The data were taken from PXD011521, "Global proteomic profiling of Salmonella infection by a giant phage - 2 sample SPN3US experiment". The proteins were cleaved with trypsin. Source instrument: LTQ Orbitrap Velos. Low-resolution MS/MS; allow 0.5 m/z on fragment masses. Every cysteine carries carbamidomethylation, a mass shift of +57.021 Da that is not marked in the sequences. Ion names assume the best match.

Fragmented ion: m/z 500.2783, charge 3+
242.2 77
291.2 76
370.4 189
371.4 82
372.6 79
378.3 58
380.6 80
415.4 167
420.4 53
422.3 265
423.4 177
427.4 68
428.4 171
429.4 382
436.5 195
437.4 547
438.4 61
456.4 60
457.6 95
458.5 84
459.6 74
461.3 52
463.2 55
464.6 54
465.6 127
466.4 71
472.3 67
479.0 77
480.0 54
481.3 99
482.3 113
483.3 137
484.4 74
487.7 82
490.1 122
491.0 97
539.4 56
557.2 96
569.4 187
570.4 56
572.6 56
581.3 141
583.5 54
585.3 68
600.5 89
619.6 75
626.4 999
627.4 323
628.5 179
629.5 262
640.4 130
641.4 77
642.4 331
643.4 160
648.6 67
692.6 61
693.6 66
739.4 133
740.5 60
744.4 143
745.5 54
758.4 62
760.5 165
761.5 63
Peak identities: none
Call: not identified
Observed mass: 1497.813 Da